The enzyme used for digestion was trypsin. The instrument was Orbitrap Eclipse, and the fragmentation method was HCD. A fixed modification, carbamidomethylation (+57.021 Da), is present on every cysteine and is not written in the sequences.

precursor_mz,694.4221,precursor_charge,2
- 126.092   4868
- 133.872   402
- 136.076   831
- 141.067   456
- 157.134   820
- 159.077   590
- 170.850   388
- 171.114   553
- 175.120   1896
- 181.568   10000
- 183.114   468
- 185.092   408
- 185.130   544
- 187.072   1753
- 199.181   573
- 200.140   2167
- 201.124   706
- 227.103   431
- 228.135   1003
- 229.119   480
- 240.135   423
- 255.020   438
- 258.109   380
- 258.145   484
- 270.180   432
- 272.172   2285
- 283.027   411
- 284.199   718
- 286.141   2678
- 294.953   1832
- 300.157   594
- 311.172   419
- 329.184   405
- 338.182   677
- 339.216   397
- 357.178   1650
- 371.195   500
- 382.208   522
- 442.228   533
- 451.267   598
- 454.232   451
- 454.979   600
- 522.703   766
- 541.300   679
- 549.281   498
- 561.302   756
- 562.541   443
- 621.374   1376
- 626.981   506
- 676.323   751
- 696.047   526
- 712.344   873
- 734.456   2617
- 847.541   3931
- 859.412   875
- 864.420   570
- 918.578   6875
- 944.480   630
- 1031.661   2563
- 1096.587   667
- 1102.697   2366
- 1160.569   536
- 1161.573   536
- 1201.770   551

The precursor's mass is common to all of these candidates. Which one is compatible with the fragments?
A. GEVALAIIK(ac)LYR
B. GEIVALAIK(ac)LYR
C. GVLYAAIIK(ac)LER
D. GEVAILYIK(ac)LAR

A, GEVALAIIK(ac)LYR.

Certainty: very strong, 99%
Fragment assignments: immonium K(ac)-NH3 126.09 | immonium Y 136.08 | internal AL-CO 157.13 | a2 159.08 | internal VA 171.11 | y1 175.12 | internal AL 185.13 | b2 187.07 | internal EV-CO 201.12 | internal EV 229.12 | a3 258.15 | internal IK(ac) 284.20 | b3 286.14 | internal EVA 300.16 | a4 329.18 | y2 338.18 | b4 357.18 | y3 451.27 | b6 541.30 | y4 621.37 | y5 734.46 | y6 847.54 | y7 918.58 | y8 1031.66 | y9 1102.70 | y10 1201.77